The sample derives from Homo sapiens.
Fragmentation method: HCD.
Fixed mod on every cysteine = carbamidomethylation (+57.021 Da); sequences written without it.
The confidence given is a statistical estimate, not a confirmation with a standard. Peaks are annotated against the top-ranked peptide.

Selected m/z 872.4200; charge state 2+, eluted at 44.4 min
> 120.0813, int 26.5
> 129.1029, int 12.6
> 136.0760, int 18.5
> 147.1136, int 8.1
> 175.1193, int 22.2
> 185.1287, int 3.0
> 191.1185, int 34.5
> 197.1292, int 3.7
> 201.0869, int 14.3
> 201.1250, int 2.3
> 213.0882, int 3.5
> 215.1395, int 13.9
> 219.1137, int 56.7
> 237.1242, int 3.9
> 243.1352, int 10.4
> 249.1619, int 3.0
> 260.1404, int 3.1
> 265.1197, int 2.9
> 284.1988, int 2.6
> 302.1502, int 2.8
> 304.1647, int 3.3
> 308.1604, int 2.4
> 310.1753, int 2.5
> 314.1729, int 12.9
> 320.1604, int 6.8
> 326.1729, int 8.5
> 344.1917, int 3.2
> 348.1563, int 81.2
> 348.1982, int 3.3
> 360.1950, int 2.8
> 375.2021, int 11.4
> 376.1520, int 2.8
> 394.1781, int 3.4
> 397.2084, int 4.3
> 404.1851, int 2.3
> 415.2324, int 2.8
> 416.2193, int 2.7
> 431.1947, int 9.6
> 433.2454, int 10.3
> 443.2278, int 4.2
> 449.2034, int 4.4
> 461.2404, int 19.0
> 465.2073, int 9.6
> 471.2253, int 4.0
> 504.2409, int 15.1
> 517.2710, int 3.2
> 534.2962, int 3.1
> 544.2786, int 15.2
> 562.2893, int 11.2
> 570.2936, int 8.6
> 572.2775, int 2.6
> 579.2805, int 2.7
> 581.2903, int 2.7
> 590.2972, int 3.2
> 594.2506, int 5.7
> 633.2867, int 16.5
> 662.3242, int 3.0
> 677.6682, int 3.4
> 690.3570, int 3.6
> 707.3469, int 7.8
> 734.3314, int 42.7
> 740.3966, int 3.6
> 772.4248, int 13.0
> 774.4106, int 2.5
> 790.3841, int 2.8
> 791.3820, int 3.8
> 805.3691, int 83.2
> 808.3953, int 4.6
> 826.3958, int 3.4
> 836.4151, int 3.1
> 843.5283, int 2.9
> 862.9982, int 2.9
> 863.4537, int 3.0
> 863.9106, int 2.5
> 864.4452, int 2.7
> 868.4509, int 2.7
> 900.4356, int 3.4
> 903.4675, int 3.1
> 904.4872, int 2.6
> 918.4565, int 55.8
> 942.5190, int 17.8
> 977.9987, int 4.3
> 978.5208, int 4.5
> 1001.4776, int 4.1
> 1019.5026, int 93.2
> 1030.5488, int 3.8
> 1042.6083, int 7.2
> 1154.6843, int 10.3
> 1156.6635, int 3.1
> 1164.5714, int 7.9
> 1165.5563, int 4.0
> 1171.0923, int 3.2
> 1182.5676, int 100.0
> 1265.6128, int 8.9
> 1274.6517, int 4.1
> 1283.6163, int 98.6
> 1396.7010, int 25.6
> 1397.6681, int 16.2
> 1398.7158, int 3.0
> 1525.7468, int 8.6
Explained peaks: 1182.5676 [y10], 1283.6163 [y11], 1019.5026 [y9], 805.3691 [y7], 348.1563 [b3], 219.1137 [b2], 918.4565 [y8], 734.3314 [y6], 191.1185 [a2], 120.0813 [F immonium], 1396.7010 [y12], 175.1193 [y1], 461.2404 [b4], 136.0760 [Y immonium], 633.2867 [y5], 544.2786 [b5-H2O], 504.2409 [y4], 201.0869 [int(AE)], 215.1395 [int(LT)], 314.1729 [int(AEL)], 375.2021 [y3], 562.2893 [b5], 243.1352 [int(EL)], 433.2454 [a4], 1265.6128 [y11-H2O], 1525.7468 [y13], 707.3469 [b6-H2O], 320.1604 [a3], 808.3953 [b7-H2O], 443.2278 [b4-H2O], 237.1242 [int(TY-CO)], 197.1292 [int(LT-H2O)], 826.3958 [b7], 304.1647 [y2], 534.2962 [a5], 185.1287 [int(LA)], 265.1197 [int(TY)], 790.3841 [y14-NH3++], 863.9106 [parent-NH3++]
Peptide: FAELTYTLATEEAER
Match confidence: firm, 99%
Chemical formula: C77H118N18O28; Monoisotopic mass: 1742.8363 Da; Error: -6.2 ppm; Explained intensity: 77%; Cleavages seen: 13 of 14; Protein match: COP9 signalosome complex subunit 6 (COPS6, Q7L5N1); Position in protein: 183-197; Taxon: Homo sapiens; Precursor neutral mass: 1742.825 Da; Order taken from the database: F1-A2